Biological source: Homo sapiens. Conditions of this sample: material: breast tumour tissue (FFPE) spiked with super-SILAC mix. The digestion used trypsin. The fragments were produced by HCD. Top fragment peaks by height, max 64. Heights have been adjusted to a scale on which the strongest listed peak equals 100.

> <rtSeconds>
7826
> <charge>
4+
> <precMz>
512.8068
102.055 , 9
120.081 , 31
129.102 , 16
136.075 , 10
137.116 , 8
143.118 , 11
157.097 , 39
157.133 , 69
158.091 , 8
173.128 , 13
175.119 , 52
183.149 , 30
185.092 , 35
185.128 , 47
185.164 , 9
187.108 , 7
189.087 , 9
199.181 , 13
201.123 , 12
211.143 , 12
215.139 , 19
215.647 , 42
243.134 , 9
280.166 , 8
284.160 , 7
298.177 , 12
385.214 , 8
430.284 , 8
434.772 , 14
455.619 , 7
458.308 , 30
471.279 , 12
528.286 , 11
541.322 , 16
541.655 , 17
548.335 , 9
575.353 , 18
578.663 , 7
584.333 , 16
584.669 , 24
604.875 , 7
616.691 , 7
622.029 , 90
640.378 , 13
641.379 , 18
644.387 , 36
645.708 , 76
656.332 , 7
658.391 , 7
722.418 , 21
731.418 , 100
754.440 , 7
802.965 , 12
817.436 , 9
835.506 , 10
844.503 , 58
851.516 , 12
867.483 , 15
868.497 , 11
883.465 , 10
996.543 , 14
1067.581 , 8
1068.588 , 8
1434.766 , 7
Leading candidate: LALEQERILNPLLDRVR
Assignment confidence: 99%
Other contenders: nothing close
Mods: none
Mass error: +3.8 ppm
Share of listed intensity explained: 49%
Cleavages seen: 11 of 16
From protein: Plakophilin-3 (PKP3, Q9Y446)
Protein positions: 649-665
Neutral mass: 2047.198 Da
Residues the ladder does not order: Q5-E6, L9-N10, P11-L12, L13-D14, R15-V16
Explained peaks: 175.119 = y1, 430.284 = y3, 215.647 = y3++, 658.391 = y5, 434.772 = y7++, 548.335 = y9++, 604.875 = y10++, 455.619 = y11+++, 541.322 = y13+++, 584.333 = y14+++, 622.029 = y15+++, 645.708 = y16+++, 185.128 = b2, 158.091 = y1-NH3, 528.286 = y4-NH3, 851.516 = y7-NH3, 802.965 = y13-NH3++, 867.483 = y14-NH3++, 157.133 = a2, 183.149 = internal PL-CO, 211.143 = internal PL, 215.139 = internal LE-CO, 243.134 = internal LE, 102.055 = imm. E, 541.655 = y13+++ M+1, 584.669 = y14+++ M+1